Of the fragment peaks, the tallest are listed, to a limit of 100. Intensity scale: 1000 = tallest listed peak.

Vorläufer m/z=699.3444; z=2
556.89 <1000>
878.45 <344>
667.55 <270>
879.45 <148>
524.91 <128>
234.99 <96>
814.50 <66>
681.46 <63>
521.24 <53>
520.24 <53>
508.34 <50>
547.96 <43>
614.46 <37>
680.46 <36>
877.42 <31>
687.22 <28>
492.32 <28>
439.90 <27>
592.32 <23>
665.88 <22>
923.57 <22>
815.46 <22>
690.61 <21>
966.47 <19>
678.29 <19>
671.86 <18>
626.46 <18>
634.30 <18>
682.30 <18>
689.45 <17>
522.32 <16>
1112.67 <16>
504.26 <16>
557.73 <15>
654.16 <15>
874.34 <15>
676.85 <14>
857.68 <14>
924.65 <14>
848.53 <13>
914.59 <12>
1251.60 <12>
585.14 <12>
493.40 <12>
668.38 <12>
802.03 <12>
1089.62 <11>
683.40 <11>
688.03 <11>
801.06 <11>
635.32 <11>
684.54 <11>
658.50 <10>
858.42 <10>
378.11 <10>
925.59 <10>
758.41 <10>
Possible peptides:
  GLDPHPM[Oxidation]LPNYK: 99%
Mods: oxidation on M7
Formula: C63H96N16O18S
Error: -4.8 ppm
Intensity explained: 59%
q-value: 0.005
Cleavage: one end was not made by the enzyme
Fragment ions:
y4	521.24
y7	878.45
y7++	439.90
y8++	508.34
y9++	556.89
y10++	614.46
b5	520.24
b8	877.42
a5	492.32
prec-H2O++	690.61
y4 M+1	522.32
y7 M+1	879.45

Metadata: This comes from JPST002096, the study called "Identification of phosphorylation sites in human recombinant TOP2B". Material from Homo sapiens was analysed. Recorded for this sample: strain: HEK293 (protein source); material: recombinant deubiquitinated TOP2B protein, gel band; treatment: none (ERK storage buffer); method: nano C18 LC-MS/MS, LTQ-Orbitrap Velos Pro, CID top-10. Proteolysis was carried out with trypsin. Dissociation method: CID. MS2 resolution: low (0.5 m/z tolerance).